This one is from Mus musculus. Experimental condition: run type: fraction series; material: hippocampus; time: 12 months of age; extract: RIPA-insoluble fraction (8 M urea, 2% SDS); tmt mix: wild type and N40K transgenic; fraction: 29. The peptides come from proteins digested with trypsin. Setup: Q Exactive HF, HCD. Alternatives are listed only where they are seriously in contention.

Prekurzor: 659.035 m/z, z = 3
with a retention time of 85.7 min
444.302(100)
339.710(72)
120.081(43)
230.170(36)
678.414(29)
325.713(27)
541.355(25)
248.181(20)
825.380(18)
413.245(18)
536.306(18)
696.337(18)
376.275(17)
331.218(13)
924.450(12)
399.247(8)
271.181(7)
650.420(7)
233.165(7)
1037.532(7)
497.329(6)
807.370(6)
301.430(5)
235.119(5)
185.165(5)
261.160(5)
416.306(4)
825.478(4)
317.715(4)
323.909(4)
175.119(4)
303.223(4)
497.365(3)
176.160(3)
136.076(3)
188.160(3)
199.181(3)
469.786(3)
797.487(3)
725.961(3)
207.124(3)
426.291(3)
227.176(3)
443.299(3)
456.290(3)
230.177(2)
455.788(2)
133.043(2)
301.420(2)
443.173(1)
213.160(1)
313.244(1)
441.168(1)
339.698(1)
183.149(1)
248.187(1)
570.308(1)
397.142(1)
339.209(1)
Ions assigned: y1 +K[TMT6plex] at 376.28 | y2 +C[Carbamidomethyl] at 536.31 | y3 +C[Carbamidomethyl] at 696.34 | y4 +E at 825.38 | y5 +V at 924.45 | y6 +L at 1037.53 | b1 +[TMT6plex]-T at 331.22 | b2 +L at 444.30 | b3 +P at 541.36 | b4 +H at 678.41 | b4++ at 339.71 | b5 +F at 825.48 | b5++ at 413.25 | b6++ +I at 469.79 | y4-H2O at 807.37 | b2-H2O at 426.29 | a1 at 303.22 | a2 at 416.31 | a4 at 650.42 | a5 at 797.49 | internal LV-CO at 185.17 | internal IL-CO at 199.18 | internal PH-CO at 207.12 | internal LV at 213.16 | internal IL at 227.18 | internal FI-CO at 233.17 | internal PH at 235.12 | internal FI at 261.16 | imm. F at 120.08 | imm. C(cam) at 133.04 | whole tag at 230.17
Rank 1: [TMT6plex]-TLPHFILVEC[Carbamidomethyl]C[Carbamidomethyl]K[TMT6plex]
ID confidence: 99%
PTMs: a TMT 6/10/11-plex tag on the N-terminus, carbamidomethylation on C10, carbamidomethylation on C11 and a TMT 6/10/11-plex tag on K12; Chemical formula: C84[13C]8H149N19[15N]2O22S2; Share of listed intensity explained: 80%; Backbone bonds with an ion: 11 of 11; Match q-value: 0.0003; Taxon: Mus musculus